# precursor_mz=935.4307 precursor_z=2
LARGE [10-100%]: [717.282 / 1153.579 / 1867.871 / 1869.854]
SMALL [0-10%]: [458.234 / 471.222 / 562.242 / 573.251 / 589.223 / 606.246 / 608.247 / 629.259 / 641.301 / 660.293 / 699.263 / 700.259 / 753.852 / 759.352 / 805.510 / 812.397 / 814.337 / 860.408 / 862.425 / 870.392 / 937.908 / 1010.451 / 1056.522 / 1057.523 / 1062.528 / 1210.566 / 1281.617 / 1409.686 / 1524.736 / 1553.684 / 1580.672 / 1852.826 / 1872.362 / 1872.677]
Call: MDVDQQPPVTVSDGEPR - 99%
Calculated mass: 1868.8574 Da
Mass error: -5.7 ppm
Explained intensity: 80%
Bond coverage: 11 of 16
Protein match: Translin (PDIGIT_LOCUS10893, A0A9W4UJI5)
Residues: 210-226
Organism: Periconia digitata
Fragment annotation:
1869.854 precursor
1153.579 y11
717.282 b6
860.408 y8
700.259 b6-17
589.223 b5
660.293 y6
1010.451 b9
814.337 b7
759.352 y7
1210.566 b11
699.263 b6-18
812.397 y15^2
1281.617 y12
1524.736 y14
1409.686 y13
753.852 y14-18^2
1056.522 y10
573.251 y5
458.234 y4
1580.672 b15-18

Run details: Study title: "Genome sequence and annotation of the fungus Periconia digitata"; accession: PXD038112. The sample comes from Periconia digitata. Sample conditions: strain: Y3 (CNCM I-4278); material: mycelium. Protein cleavage by trypsin. Tandem mass spectra were obtained on timsTOF Pro.